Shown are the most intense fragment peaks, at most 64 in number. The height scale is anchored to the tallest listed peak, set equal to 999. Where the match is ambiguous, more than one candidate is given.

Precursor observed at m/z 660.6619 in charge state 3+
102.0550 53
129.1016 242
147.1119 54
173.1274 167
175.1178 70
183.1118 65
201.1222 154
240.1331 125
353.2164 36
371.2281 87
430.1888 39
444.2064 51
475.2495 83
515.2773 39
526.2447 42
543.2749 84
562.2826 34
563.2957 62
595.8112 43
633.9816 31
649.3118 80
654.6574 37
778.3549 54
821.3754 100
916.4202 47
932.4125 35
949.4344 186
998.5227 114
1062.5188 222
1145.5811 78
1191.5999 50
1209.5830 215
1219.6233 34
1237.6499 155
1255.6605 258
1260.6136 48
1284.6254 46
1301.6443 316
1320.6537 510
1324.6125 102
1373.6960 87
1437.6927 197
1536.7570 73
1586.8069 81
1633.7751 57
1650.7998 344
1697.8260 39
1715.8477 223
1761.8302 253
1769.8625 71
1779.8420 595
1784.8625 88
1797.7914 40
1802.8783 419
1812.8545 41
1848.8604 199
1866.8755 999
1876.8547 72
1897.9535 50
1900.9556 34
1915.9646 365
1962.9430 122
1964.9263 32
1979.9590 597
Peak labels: Imm-E at 102.0550, y(1)-H2O at 129.1016, y(1) at 147.1119, a(2) at 173.1274, b(2)-H2O at 183.1118, b(2) at 201.1222, int SENV at 430.1888, b(4) at 444.2064, y(5) at 475.2495, a(5) at 515.2773, b(5)-NH3 at 526.2447, b(5) at 543.2749, y(6) at 562.2826, y(7) at 649.3118, p-H2O^3 at 654.6574, y(8) at 778.3549, y(11)-CH4SO at 1145.5811, y(11) at 1209.5830, y(12)-CH4SO at 1260.6136, y(12) at 1324.6125, y(13)-CH4SO at 1373.6960, y(13) at 1437.6927, y(14) at 1536.7570, y(15)-CH4SO at 1586.8069, y(15)-NH3 at 1633.7751, y(15) at 1650.7998, y(16)-CH4SO at 1715.8477, y(16)-H2O at 1761.8302, b(17)-CH4SO at 1769.8625, y(16) at 1779.8420, y(17)-CH4SO at 1802.8783, y(17)-H2O at 1848.8604, y(17) at 1866.8755, p at 1979.9590
Proposed peptide: LSENVIDRM(ox)KESSPSGSK
Chance of being right: 0.99
Mods: oxidation on M9
Calculated mass: 1978.9630 Da
Precursor error: +0.5 ppm
Protein match: MICOS complex subunit MIC19 (CHCHD3, Q9NX63)
Location: 28-45
Species: Homo sapiens
Observed mass: 1978.964 Da

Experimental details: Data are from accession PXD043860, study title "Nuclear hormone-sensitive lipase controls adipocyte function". The sample under study is from Homo sapiens. Digested with trypsin. MS instrument: Q Exactive. Where isotope peaks gave a fragment's charge, it was converted to its singly charged m/z.